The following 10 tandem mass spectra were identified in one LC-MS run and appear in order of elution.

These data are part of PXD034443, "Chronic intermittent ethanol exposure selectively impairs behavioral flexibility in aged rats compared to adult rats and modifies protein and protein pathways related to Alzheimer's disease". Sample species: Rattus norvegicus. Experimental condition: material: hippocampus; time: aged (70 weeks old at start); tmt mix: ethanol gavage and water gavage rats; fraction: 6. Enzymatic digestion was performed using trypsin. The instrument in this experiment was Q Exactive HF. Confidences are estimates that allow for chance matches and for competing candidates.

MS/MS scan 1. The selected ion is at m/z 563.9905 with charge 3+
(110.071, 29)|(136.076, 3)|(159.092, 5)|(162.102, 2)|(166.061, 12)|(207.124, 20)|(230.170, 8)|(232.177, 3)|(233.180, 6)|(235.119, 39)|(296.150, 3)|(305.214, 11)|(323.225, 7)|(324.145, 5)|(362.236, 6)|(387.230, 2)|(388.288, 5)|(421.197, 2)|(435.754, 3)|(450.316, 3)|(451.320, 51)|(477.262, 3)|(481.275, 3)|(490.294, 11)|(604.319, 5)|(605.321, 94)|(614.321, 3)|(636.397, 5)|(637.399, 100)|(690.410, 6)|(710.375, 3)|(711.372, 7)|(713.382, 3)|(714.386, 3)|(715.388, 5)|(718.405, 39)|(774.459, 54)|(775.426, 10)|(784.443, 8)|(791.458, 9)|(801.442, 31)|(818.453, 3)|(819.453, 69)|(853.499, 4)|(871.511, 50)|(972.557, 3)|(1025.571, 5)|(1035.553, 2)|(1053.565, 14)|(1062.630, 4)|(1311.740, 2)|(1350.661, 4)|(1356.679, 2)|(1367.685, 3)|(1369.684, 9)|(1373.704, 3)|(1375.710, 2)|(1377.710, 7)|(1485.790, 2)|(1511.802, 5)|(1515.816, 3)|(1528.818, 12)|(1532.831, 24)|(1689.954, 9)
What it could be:
#1 [+304.2071]-GQDLTPHWK[+304.2071]: confident, 99%
Molecular formula: C65[13C]14H122N16[15N]4O20 | Bond coverage: 8 of 8
Assigned peaks: 451.320 (y1), 637.399 (y2), 774.459 (y3), 871.511 (y4), 972.557 (y5), 362.236 (b1), 490.294 (b2), 605.321 (b3), 718.405 (b4), 819.453 (b5), 1053.565 (b7), 853.499 (y4-H2O), 801.442 (b5-H2O), 1035.553 (b7-H2O), 690.410 (a4), 791.458 (a5), 1025.571 (a7), 1689.954 (precursor), 207.124 (internal PH-CO), 235.119 (internal PH), 296.150 (internal HW-CO), 324.145 (internal HW), 421.197 (internal PHW), 110.071 (immonium H), 159.092 (immonium W), 305.214 (cleaved tag)

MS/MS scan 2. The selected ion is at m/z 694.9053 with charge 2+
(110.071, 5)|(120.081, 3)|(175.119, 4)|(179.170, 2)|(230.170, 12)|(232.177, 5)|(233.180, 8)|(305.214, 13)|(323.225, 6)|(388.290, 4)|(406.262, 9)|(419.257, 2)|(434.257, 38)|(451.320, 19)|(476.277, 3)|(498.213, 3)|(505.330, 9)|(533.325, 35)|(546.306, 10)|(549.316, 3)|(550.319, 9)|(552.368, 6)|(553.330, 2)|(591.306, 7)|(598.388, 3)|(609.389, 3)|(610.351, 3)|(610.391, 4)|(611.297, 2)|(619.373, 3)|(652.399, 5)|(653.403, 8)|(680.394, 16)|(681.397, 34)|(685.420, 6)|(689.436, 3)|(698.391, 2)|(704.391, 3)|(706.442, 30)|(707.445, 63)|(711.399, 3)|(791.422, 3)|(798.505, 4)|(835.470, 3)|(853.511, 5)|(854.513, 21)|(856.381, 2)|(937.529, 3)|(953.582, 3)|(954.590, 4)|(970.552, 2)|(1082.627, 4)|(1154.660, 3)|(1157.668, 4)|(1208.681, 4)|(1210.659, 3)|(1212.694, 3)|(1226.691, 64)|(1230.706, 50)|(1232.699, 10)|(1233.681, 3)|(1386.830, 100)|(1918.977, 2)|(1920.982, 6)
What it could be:
#1 [+304.2071]-NGDLSFK[+304.2071]: fairly confident, 90%
Molecular formula: C50[13C]14H103N11[15N]4O18 | Bond coverage: 6 of 6
Assigned peaks: 451.320 (y1), 598.388 (y2), 685.420 (y3), 798.505 (y4), 970.552 (y6), 419.257 (b1), 476.277 (b2), 591.306 (b3), 704.391 (b4), 791.422 (b5), 120.081 (immonium F), 305.214 (cleaved tag)
Further peaks fit a co-eluting peptide: [+304.2071]-EVFPGTK[+304.2071] (2+), giving 533.325 (b2), 552.368 (y2), 609.389 (y3), 680.394 (b3), 706.442 (y4), 853.511 (y5)

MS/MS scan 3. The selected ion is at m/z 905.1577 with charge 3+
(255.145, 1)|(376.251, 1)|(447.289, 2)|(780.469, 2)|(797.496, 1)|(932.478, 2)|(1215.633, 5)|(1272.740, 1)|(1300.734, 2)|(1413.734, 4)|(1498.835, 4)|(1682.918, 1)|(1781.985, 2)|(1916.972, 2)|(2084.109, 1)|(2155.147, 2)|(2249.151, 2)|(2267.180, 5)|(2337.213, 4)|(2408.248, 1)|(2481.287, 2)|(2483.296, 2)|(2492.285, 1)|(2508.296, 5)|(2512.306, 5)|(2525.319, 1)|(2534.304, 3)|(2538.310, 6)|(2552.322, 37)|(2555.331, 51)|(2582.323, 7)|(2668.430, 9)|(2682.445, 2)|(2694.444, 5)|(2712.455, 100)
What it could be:
#1 [+304.2071]-AAPPRPGTFTPTPSVSSQALSSPR: fairly confident, 90%
Molecular formula: C113[13C]7H194N32[15N]2O37 | Bond coverage: 9 of 23
Assigned peaks: 932.478 (y9), 1215.633 (y12), 1413.734 (y14), 1916.972 (y19), 2267.180 (y22), 376.251 (b1), 447.289 (b2), 797.496 (b5), 1300.734 (b10), 1498.835 (b12), 1682.918 (b14), 1781.985 (b15), 2084.109 (b18), 2155.147 (b19), 255.145 (y2-NH3), 2249.151 (y22-H2O), 780.469 (b5-NH3), 1272.740 (a10)

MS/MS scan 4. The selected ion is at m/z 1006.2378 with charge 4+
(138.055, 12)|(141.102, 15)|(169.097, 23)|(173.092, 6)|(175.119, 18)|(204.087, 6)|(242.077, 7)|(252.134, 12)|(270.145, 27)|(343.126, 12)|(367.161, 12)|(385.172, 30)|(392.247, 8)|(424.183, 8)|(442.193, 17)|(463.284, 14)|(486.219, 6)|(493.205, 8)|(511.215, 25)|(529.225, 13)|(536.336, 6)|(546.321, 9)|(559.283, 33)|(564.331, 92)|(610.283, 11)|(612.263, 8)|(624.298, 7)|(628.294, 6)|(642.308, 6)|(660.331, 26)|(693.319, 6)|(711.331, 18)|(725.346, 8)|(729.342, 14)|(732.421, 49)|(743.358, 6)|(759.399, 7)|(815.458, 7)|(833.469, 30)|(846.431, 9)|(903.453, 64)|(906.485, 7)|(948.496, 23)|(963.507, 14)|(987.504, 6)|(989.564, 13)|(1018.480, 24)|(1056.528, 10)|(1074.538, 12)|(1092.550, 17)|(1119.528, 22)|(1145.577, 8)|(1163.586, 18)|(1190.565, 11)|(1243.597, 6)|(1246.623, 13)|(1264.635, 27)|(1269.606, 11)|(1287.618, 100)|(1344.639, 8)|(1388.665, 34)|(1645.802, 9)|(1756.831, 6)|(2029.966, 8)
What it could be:
#1 [+304.2071]-SATPATDGSATPATDGSVTPATDGSITPATDGSVTPATDR: confident, 99%
Molecular formula: C159[13C]7H270N44[15N]2O69 | Bond coverage: 22 of 39
Assigned peaks: 175.119 (y1), 559.283 (y5), 660.331 (y6), 759.399 (y7), 846.431 (y8), 903.453 (y9), 1018.480 (y10), 1119.528 (y11), 1190.565 (y12), 1287.618 (y13), 1388.665 (y14), 1645.802 (y17), 2029.966 (y21), 392.247 (b1), 463.284 (b2), 564.331 (b3), 732.421 (b5), 833.469 (b6), 948.496 (b7), 1092.550 (b9), 1163.586 (b10), 1264.635 (b11), 1269.606 (y13-H2O), 546.321 (b3-H2O), 815.458 (b6-H2O), 987.504 (b8-H2O), 1074.538 (b9-H2O), 1145.577 (b10-H2O), 1246.623 (b11-H2O), 536.336 (a3), 141.102 (internal PA-CO), 169.097 (internal PA), 173.092 (internal AT), 252.134 (internal ATP-H2O), 270.145 (internal ATP), 385.172 (internal PATD), 442.193 (internal PATDG), 529.225 (internal PATDGS)

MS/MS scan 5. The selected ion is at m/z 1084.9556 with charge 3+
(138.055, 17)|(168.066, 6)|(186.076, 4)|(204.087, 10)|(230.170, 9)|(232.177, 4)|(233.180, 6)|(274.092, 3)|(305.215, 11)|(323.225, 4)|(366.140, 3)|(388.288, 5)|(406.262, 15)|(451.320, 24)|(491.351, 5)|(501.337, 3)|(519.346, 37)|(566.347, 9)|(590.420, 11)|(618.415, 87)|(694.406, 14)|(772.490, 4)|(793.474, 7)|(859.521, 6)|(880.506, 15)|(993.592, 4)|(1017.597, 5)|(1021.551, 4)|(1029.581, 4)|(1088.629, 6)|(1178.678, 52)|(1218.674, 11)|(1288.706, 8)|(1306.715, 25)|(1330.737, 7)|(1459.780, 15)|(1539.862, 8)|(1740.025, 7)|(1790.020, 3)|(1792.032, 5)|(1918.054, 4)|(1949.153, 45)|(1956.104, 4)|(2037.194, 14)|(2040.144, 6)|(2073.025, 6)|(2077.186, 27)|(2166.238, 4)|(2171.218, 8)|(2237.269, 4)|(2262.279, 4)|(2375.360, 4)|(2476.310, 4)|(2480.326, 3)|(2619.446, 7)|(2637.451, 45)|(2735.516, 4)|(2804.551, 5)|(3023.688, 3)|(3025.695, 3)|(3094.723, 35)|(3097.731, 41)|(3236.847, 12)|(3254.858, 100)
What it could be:
#1 [+304.2071]-TLVPSGSAAESPLK[+304.2071]EPSLSVQDK[+304.2071]: confident, 98%
Molecular formula: C125[13C]21H245N29[15N]6O46 | Bond coverage: 14 of 22
Assigned peaks: 451.320 (y1), 566.347 (y2), 694.406 (y3), 793.474 (y4), 880.506 (y5), 993.592 (y6), 1306.715 (y9), 1949.153 (y12), 406.262 (b1), 519.346 (b2), 618.415 (b3), 859.521 (b6), 1017.597 (b8), 1088.629 (b9), 1288.706 (y9-H2O), 501.337 (b2-H2O), 1029.581 (b15-H2O(2+)), 491.351 (a2), 590.420 (a3), 772.490 (internal PLK[+304.2071]E), 305.215 (cleaved tag)

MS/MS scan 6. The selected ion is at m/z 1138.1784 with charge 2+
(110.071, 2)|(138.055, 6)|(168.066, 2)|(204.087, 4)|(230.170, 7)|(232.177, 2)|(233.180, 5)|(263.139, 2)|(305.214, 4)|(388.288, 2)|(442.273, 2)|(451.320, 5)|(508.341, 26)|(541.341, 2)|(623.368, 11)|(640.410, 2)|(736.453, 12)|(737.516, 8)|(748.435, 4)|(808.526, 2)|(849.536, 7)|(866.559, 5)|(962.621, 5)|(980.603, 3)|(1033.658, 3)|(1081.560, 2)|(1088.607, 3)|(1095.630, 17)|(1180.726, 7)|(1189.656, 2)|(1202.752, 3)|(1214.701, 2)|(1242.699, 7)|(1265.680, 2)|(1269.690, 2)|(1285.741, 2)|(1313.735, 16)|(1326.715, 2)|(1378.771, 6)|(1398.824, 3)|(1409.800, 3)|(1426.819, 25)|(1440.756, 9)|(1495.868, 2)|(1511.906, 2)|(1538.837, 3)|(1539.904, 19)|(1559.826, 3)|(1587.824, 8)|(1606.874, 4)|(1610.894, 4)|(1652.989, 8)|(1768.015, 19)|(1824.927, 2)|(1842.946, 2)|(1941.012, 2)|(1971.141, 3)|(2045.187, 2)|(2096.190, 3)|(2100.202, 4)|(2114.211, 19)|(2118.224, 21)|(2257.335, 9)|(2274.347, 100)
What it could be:
#1 [+304.2071]-K[+304.2071]ENDFALIIDGK[+304.2071]: confident, 99%
Molecular formula: C85[13C]21H174N18[15N]6O29 | Bond coverage: 11 of 11
Assigned peaks: 451.320 (y1), 508.341 (y2), 623.368 (y3), 736.453 (y4), 849.536 (y5), 962.621 (y6), 1033.658 (y7), 1180.726 (y8), 1409.800 (y10), 1538.837 (y11), 737.516 (b1), 866.559 (b2), 980.603 (b3), 1095.630 (b4), 1242.699 (b5), 1313.735 (b6), 1426.819 (b7), 1539.904 (b8), 1652.989 (b9), 1768.015 (b10), 1214.701 (a5), 1285.741 (a6), 1398.824 (a7), 1511.906 (a8), 305.214 (cleaved tag)

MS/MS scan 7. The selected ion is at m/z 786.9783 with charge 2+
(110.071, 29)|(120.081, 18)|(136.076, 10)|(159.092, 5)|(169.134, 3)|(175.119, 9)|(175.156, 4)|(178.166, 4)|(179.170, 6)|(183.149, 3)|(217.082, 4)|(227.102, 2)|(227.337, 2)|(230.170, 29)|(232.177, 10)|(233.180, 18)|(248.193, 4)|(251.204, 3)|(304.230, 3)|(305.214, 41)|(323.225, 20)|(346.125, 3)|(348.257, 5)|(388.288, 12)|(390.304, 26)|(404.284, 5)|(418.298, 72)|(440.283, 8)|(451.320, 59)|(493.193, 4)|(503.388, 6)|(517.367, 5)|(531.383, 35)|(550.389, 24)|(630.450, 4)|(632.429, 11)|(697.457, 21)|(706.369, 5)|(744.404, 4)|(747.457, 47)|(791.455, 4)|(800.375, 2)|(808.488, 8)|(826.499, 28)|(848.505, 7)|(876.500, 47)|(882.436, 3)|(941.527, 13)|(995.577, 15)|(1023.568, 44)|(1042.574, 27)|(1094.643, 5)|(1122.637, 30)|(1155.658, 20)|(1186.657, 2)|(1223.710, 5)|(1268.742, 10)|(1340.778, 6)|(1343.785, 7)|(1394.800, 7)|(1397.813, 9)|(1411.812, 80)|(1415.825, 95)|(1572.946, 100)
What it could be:
#1 [+304.2071]-LITDEFVK[+304.2071]: confident, 99%
Molecular formula: C61[13C]14H123N11[15N]4O20 | Bond coverage: 7 of 7
Assigned peaks: 451.320 (y1), 550.389 (y2), 697.457 (y3), 826.499 (y4), 941.527 (y5), 1042.574 (y6), 1155.658 (y7), 418.298 (b1), 531.383 (b2), 632.429 (b3), 747.457 (b4), 876.500 (b5), 1023.568 (b6), 1122.637 (b7), 808.488 (y4-H2O), 390.304 (a1), 503.388 (a2), 848.505 (a5), 995.577 (a6), 1094.643 (a7), 1572.946 (precursor), 217.082 (internal TD), 346.125 (internal TDE), 493.193 (internal TDEF), 120.081 (immonium F), 305.214 (cleaved tag)

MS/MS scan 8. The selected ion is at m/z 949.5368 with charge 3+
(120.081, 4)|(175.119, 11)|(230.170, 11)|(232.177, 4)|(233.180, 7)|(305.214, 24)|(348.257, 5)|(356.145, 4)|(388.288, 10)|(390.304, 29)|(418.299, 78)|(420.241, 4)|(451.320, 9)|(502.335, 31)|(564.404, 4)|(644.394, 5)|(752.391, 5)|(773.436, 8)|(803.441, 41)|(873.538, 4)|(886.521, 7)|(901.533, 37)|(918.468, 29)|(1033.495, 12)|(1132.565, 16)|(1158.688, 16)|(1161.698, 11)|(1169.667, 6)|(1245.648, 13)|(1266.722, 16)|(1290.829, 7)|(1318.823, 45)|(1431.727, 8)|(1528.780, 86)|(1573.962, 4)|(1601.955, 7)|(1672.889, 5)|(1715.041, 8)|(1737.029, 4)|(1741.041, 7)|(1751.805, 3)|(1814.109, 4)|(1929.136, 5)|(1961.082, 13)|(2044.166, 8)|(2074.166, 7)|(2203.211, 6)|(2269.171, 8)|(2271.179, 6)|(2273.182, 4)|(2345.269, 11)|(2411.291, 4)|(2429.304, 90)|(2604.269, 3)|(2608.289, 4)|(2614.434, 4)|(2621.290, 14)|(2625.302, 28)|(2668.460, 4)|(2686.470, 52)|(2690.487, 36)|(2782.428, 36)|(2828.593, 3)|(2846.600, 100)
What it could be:
#1 [+304.2071]-IPEELK[+304.2071]PWLVDDWDLITR: confident, 99%
Molecular formula: C121[13C]14H210N26[15N]4O36 | Bond coverage: 13 of 17
Assigned peaks: 175.119 (y1), 502.335 (y4), 803.441 (y6), 918.468 (y7), 1033.495 (y8), 1132.565 (y9), 1245.648 (y10), 1431.727 (y11), 1528.780 (y12), 1961.082 (y13), 2074.166 (y14), 2203.211 (y15), 2429.304 (y17), 418.299 (b1), 644.394 (b3), 773.436 (b4), 886.521 (b5), 1318.823 (b6), 1601.955 (b8), 1715.041 (b9), 1814.109 (b10), 1929.136 (b11), 2044.166 (b12), 2345.269 (b14), 2411.291 (y17-H2O), 390.304 (a1), 1290.829 (a6), 1573.962 (a8), 2846.600 (precursor), 356.145 (internal PEE), 901.533 (internal PEELK[+304.2071]), 305.214 (cleaved tag)

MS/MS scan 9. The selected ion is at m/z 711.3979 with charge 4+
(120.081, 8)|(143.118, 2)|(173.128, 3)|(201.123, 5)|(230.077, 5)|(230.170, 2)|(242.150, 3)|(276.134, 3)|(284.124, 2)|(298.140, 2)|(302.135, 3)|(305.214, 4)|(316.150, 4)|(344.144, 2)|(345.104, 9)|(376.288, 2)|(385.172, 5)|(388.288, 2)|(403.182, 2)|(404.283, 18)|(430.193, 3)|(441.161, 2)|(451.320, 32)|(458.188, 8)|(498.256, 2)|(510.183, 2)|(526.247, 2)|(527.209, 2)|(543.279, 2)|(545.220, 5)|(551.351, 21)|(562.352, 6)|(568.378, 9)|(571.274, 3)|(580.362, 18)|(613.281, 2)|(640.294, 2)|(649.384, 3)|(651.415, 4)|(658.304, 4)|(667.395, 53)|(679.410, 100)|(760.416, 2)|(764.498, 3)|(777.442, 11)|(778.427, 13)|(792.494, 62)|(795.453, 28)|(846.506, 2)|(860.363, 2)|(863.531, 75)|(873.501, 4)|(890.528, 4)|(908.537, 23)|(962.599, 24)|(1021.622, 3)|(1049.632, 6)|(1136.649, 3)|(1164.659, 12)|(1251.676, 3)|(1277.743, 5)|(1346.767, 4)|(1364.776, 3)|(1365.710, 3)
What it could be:
#1 [+304.2071]-VFQLAVSDLSLNDDILQSEK[+304.2071]: confident, 99%
Molecular formula: C114[13C]14H210N26[15N]4O41 | Bond coverage: 19 of 19
Assigned peaks: 451.320 (y1), 580.362 (y2), 667.395 (y3), 795.453 (y4), 908.537 (y5), 1021.622 (y6), 1136.649 (y7), 1251.676 (y8), 1365.710 (y9), 404.283 (b1), 551.351 (b2), 679.410 (b3), 792.494 (b4), 863.531 (b5), 962.599 (b6), 1049.632 (b7), 1164.659 (b8), 1277.743 (b9), 1364.776 (b10), 562.352 (y2-H2O), 649.384 (y3-H2O), 777.442 (y4-H2O), 778.427 (y4-NH3), 890.528 (y5-H2O), 846.506 (b5-NH3), 1346.767 (b10-H2O), 376.288 (a1), 651.415 (a3), 764.498 (a4), 173.128 (internal LS-CO), 201.123 (internal LS), 230.077 (internal ND), 242.150 (internal QL), 276.134 (internal FQ), 284.124 (internal VSD-H2O), 298.140 (internal SDL-H2O), 302.135 (internal VSD), 316.150 (internal SDL), 344.144 (internal DDI), 345.104 (internal NDD), 403.182 (internal SDLS), 430.193 (internal SLND), 458.188 (internal LNDD), 120.081 (immonium F), 305.214 (cleaved tag)

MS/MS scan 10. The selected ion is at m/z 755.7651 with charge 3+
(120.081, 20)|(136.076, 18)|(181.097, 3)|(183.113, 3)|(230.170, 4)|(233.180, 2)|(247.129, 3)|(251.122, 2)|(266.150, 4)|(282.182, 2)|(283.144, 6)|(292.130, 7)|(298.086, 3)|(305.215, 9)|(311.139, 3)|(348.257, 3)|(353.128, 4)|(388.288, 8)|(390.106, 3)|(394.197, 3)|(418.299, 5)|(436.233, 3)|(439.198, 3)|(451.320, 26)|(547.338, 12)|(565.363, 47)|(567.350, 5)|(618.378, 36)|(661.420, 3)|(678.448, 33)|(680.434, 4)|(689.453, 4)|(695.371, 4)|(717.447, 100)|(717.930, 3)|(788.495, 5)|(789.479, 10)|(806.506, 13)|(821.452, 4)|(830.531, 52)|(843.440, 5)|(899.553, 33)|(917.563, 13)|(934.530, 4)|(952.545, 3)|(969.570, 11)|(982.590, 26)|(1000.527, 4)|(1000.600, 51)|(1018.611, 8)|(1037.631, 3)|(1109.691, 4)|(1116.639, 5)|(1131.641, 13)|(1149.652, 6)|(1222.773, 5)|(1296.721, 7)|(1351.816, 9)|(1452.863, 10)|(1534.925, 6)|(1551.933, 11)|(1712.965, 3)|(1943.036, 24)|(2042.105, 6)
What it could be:
#1 [+304.2071]-LEAVLSTMFYQLNK[+304.2071]: confident, 99%
Molecular formula: C92[13C]14H171N19[15N]4O28S | Bond coverage: 13 of 13
Assigned peaks: 451.320 (y1), 565.363 (y2), 678.448 (y3), 806.506 (y4), 969.570 (y5), 1116.639 (y6), 418.299 (b1), 547.338 (b2), 618.378 (b3), 717.447 (b4), 830.531 (b5), 917.563 (b6), 1018.611 (b7), 1149.652 (b8), 1296.721 (b9), 661.420 (y3-NH3), 788.495 (y4-H2O), 789.479 (y4-NH3), 952.545 (y5-NH3), 899.553 (b6-H2O), 1000.600 (b7-H2O), 1131.641 (b8-H2O), 689.453 (a4), 283.144 (internal FY-CO), 292.130 (internal YQ), 311.139 (internal FY), 439.198 (internal FYQ), 120.081 (immonium F), 136.076 (immonium Y), 305.215 (cleaved tag)